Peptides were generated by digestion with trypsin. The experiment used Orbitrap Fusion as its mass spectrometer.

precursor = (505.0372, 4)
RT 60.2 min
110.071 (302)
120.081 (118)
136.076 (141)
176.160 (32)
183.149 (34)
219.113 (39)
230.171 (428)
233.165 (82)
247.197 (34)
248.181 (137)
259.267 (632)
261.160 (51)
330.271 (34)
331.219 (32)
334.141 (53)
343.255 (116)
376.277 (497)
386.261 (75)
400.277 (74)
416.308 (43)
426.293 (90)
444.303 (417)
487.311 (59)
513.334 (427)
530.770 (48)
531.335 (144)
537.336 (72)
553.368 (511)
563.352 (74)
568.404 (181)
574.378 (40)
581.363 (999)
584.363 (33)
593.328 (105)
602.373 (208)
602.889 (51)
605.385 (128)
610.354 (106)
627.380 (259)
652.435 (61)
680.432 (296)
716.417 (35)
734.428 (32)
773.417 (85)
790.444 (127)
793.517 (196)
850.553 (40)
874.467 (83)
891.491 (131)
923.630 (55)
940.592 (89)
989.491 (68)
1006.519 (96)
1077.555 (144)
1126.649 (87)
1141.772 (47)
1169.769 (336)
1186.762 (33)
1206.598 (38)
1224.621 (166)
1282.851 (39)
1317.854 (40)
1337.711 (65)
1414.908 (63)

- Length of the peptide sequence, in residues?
  It has 13 residues.

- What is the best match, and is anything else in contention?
  1. (tmt)-LTHVLFADTYNHK(tmt), confident, 99%

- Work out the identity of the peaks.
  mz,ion
110.071,imm(H)
120.081,imm(F)
136.076,imm(Y)
219.113,internal FA
230.171,whole tag
233.165,internal LF-CO
261.160,internal LF
334.141,internal FAD
343.255,b1
376.277,y1
416.308,a2
426.293,b2-H2O
444.303,b2
513.334,y2
530.770,y7-NH3++
553.368,a3
563.352,b3-H2O
581.363,b3
610.354,y3-NH3
627.380,y3
652.435,a4
680.432,b4
773.417,y4-NH3
790.444,y4
793.517,b5
874.467,y5-NH3
891.491,y5
940.592,b6
989.491,y6-NH3
1006.519,y6
1077.555,y7
1126.649,b8
1224.621,y8
1337.711,y9